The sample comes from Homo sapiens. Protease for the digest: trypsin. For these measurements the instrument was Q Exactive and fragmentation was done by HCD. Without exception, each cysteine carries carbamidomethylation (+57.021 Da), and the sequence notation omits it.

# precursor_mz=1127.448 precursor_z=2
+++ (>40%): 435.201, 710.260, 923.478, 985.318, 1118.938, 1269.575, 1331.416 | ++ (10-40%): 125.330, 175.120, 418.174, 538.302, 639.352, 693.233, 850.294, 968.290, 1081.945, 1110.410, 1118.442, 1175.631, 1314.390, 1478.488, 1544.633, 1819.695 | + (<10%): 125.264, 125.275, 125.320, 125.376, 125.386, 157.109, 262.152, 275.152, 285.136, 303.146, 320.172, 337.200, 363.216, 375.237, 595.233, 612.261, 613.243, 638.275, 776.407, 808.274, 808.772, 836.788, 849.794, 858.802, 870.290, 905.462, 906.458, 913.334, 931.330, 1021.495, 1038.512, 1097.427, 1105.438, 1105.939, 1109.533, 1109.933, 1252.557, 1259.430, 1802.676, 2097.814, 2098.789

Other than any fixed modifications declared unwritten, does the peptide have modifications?
Modifications to report: none.

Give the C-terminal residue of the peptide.
R, that is, arginine.

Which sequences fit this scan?
RYDCDCDCADFHTYLSR
Probability: 99%

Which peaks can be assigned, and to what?
* 157.109 = y1-H2O
* 175.120 = y1
* 262.152 = y2
* 285.136 = internal-FH
* 303.146 = b2-NH3
* 320.172 = b2
* 375.237 = y3
* 418.174 = b3-NH3
* 435.201 = b3
* 538.302 = y4
* 595.233 = b4
* 639.352 = y5
* 693.233 = b5-NH3
* 710.260 = b5
* 776.407 = y6
* 808.274 = b12^2
* 808.772 = b12^2 isotope
* 849.794 = b13-H2O^2
* 850.294 = b13-NH3^2
* 858.802 = b13^2
* 870.290 = b6
* 905.462 = y7-H2O
* 906.458 = y7-NH3
* 923.478 = y7
* 931.330 = b14-H2O^2
* 968.290 = b7-NH3
* 985.318 = b7
* 1038.512 = y8
* 1109.533 = y9
* 1118.442 = precursor-H2O^2
* 1118.938 = precursor-NH3^2
* 1252.557 = y10-NH3
* 1269.575 = y10
* 1314.390 = b10-NH3
* 1331.416 = b10
* 1478.488 = b11
* 1544.633 = y12
* 1802.676 = y14-NH3
* 1819.695 = y14

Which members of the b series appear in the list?
b2, b3, b4, b5, b6, b7, b10, b11, b12 and b13.

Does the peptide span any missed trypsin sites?
Number missed: 1, directly after R1.